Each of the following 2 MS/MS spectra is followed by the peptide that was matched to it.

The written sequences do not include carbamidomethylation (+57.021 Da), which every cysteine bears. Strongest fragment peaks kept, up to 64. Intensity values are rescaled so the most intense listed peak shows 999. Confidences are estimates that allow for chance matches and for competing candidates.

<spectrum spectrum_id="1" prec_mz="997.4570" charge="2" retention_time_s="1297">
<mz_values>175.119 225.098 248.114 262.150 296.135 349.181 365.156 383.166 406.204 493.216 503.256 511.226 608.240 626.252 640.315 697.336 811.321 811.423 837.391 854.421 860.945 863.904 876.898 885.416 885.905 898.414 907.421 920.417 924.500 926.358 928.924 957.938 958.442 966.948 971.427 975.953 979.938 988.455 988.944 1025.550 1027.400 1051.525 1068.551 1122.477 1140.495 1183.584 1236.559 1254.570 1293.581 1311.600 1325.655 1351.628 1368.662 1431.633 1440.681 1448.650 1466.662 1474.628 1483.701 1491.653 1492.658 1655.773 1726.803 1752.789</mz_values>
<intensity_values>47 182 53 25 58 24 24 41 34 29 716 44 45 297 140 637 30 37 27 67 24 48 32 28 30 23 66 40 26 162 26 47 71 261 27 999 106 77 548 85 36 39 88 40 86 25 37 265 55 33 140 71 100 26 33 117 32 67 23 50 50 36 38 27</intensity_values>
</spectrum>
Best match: HSASQDGQDTIR[Deamidated]GHPGSSR
Match confidence: 0.90
What each peak is: 175.12 -> y1, 225.10 -> b2, 262.15 -> y2, 296.14 -> b3, 349.18 -> y3, 365.16 -> b4-H2O, 383.17 -> b4, 406.20 -> y4, 493.22 -> b5-H2O, 503.26 -> y5, 511.23 -> b5, 608.24 -> b6-H2O, 626.25 -> b6, 640.32 -> y6, 697.34 -> y7, 837.39 -> y8-NH3, 854.42 -> y8, 876.90 -> y17-NH3²⁺, 885.42 -> y17²⁺, 920.42 -> y18-NH3²⁺, 926.36 -> b9, 928.92 -> y18²⁺, 988.46 -> precursor-H2O²⁺, 988.94 -> precursor-NH3²⁺, 1027.40 -> b10, 1051.53 -> y10-NH3, 1068.55 -> y10, 1122.48 -> b11-H2O, 1140.50 -> b11, 1183.58 -> y11, 1351.63 -> y13-NH3, 1368.66 -> y13, 1466.66 -> y14-NH3, 1474.63 -> b14-NH3, 1491.65 -> b14, 1492.66 -> b14+i, 1752.79 -> y17-NH3

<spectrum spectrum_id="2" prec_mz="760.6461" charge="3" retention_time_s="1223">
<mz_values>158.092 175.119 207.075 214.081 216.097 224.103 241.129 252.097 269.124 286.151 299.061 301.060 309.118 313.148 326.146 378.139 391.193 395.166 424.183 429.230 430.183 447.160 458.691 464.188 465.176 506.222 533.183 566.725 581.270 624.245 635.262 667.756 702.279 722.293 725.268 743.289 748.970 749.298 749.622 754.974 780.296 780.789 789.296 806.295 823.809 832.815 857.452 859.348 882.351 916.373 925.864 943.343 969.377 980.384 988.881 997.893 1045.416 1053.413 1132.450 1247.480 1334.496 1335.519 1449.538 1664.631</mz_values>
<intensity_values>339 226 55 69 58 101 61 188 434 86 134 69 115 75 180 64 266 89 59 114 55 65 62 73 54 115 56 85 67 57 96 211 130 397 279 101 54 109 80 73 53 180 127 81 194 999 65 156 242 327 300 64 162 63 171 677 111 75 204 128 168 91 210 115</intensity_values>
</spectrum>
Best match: R[Deamidated]QGSSVSQDSDSEGHSEDSER
Match confidence: 0.99
What each peak is: 158.09 -> y1-NH3, 175.12 -> y1, 216.10 -> SQ internal, 269.12 -> b2-NH3, 286.15 -> b2, 326.15 -> b3-NH3, 391.19 -> y3, 430.18 -> y7²⁺, 458.69 -> y8²⁺, 506.22 -> y4, 566.73 -> y10²⁺, 624.25 -> y11²⁺, 635.26 -> y5, 667.76 -> y12²⁺, 702.28 -> b14-H2O²⁺, 722.29 -> y6, 725.27 -> y13²⁺, 754.97 -> precursor-NH3³⁺, 780.30 -> y14-H2O²⁺, 780.79 -> y14-NH3²⁺, 789.30 -> y14²⁺, 823.81 -> y15-H2O²⁺, 832.82 -> y15²⁺, 859.35 -> y7, 882.35 -> y16²⁺, 916.37 -> y8, 925.86 -> y17²⁺, 969.38 -> y18²⁺, 980.38 -> b19-NH3²⁺, 988.88 -> b19²⁺, 997.89 -> y19²⁺, 1045.42 -> y9, 1053.41 -> b20²⁺, 1132.45 -> y10, 1247.48 -> y11, 1334.50 -> y12, 1449.54 -> y13, 1664.63 -> y15

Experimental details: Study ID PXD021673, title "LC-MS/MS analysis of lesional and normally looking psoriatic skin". Sample from Homo sapiens. Protein cleavage by trypsin. Tandem mass spectra were obtained on Q Exactive by means of HCD fragmentation.